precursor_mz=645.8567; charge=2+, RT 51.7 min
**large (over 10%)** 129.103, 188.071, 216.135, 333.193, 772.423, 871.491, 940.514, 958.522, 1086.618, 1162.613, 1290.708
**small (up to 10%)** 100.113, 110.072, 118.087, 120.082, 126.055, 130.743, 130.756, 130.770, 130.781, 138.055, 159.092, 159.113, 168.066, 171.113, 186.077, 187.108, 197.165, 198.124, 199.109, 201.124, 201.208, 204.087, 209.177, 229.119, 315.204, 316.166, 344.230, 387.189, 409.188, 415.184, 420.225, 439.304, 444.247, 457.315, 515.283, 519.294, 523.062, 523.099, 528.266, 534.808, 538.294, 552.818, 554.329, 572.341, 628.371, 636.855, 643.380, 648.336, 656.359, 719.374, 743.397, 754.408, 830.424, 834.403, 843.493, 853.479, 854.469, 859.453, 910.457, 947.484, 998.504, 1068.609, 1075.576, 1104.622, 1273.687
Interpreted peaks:
159.092 → Imm-W
159.113 → internal-VS-28
187.108 → internal-VS
198.124 → b(2)-18
199.109 → b(2)-17
201.124 → internal-LD-28
216.135 → b(2)
229.119 → internal-LD
315.204 → internal-VSK
316.166 → y(2)-17
333.193 → y(2)
344.230 → b(3)
387.189 → internal-AEVS
409.188 → y(7)-17^2
415.184 → internal-DAEV
420.225 → y(3)
439.304 → b(4)-18
444.247 → internal-SKLD
457.315 → b(4)
519.294 → y(4)
534.808 → b(10)-18^2
538.294 → y(9)^2
554.329 → b(5)-18
572.341 → b(5)
636.855 → precursor-18^2
643.380 → b(6)
648.336 → y(5)
719.374 → y(6)
754.408 → b(7)-18
772.423 → b(7)
834.403 → y(7)
843.493 → a(8)
853.479 → b(8)-18
854.469 → b(8)-17
871.491 → b(8)
940.514 → b(9)-18
947.484 → y(8)
958.522 → b(9)
1068.609 → b(10)-18
1075.576 → y(9)
1086.618 → b(10)
1162.613 → y(10)
1290.708 → precursor
Top candidate: KSKLDAEVSKW, 99%
PTMs: none
Molecular formula: C58H95N15O18
Monoisotopic mass: 1289.6980 Da
Share of listed intensity explained: 67%
Cleavages seen: 10 of 10
Taxon: Homo sapiens

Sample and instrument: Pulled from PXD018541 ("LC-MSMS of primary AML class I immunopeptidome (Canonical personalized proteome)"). Material from Homo sapiens was analysed. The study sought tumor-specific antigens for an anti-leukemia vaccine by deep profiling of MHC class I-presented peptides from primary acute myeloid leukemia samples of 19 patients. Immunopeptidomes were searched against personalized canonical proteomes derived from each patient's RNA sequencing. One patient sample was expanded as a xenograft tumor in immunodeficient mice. Sample conditions: material: leukemic blasts; clinical group: acute myeloid leukemia; extract: MHC class I peptides. Keep in mind that nobody digested this sample with a protease before measuring it. Mass spectrometer used: Q Exactive HF.